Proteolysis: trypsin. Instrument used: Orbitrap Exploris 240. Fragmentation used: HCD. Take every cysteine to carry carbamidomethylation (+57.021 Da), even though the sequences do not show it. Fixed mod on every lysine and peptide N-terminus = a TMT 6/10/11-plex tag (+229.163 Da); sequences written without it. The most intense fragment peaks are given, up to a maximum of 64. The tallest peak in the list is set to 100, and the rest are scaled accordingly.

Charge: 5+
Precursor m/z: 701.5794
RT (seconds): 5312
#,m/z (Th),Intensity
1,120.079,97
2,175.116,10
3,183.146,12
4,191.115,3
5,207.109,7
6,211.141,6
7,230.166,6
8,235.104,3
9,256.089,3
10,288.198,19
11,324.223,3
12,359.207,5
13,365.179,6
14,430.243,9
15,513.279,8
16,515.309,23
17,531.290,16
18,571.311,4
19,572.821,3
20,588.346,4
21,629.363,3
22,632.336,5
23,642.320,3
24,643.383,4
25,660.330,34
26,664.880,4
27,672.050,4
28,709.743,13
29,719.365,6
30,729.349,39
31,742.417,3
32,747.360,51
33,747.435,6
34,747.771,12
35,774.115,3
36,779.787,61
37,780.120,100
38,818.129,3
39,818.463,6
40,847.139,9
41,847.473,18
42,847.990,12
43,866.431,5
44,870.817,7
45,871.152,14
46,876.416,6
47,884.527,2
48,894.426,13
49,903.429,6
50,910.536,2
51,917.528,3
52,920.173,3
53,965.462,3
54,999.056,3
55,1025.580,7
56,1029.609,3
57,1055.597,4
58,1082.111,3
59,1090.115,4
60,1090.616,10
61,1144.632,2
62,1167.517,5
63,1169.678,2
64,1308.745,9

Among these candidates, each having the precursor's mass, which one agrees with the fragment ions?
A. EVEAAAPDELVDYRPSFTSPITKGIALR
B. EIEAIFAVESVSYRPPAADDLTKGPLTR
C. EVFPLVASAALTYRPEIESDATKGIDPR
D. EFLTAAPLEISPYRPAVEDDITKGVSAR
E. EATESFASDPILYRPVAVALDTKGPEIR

E fits best.

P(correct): 0.99
Annotation: imm(F) at 120.079, y1+ at 175.116, int PI-CO at 183.146, int SF-CO at 207.109, int PI at 211.141, cleaved tag at 230.166, int SF at 235.104, y2+ at 288.198, int PIL at 324.223, b1+ at 359.207, b2+ at 430.243, b3-H2O+ at 513.279, y7++ at 515.309, b3+ at 531.290, y5+ at 571.311, y8++ at 572.821, y9++ at 629.363, a4+ at 632.336, b4-H2O+ at 642.320, int PILYR at 643.383, b4+ at 660.330, y10++ at 664.880, y16+++ at 672.050, y17+++ at 709.743, a5+ at 719.365, b5-H2O+ at 729.349, b5+ at 747.360, y18+++ at 747.435, y18+++ M+1 at 747.771, y19+++ at 779.787, y19+++ M+1 at 780.120, y20+++ at 818.129, y20+++ M+1 at 818.463, y21+++ at 847.139, y21+++ M+1 at 847.473, y14++ at 847.990, a6+ at 866.431, y22+++ at 870.817, y22+++ M+1 at 871.152, b6-H2O+ at 876.416, b6+ at 894.426, y15-NH3++ at 917.528, b7+ at 965.462, y16-NH3++ at 999.056, y7+ at 1029.609, y17-NH3++ at 1055.597, y8+ at 1144.632, b9+ at 1167.517